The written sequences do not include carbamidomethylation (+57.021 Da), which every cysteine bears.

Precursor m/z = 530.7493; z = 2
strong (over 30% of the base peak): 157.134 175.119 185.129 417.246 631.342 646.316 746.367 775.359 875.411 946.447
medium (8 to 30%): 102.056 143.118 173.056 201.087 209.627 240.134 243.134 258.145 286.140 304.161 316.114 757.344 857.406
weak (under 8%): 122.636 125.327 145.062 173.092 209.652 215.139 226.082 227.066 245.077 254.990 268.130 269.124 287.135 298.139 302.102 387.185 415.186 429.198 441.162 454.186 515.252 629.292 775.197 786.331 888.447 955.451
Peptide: DGLENDLER
Reliability: 99%
Chemical formula: C42H69N13O19
Precursor error: +0.7 ppm
Bonds covered: 6 of 8
Protein match: Pentatricopeptide repeat-containing protein At3g02490, mitochondrial (At3g02490, Q9M891)
Taxon: Arabidopsis thaliana
Measured neutral mass: 1059.484 Da
Fragment matches: 102.056 [immonium E], 145.062 [a2], 173.056 [b2], 175.119 [y1], 215.139 [int LE-CO], 243.134 [int LE], 258.145 [a3], 268.130 [b3-H2O], 286.140 [b3], 287.135 [y2-NH3], 304.161 [y2], 387.185 [a4], 415.186 [b4], 417.246 [y3], 629.292 [y5-NH3], 646.316 [y5], 757.344 [b7], 775.359 [y6], 888.447 [y7]

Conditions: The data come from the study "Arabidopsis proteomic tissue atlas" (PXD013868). The sample comes from Arabidopsis thaliana. Experimental condition: strain: Columbia-0; genotype: wild type. Enzyme: trypsin. Acquisition: HCD on Q Exactive HF.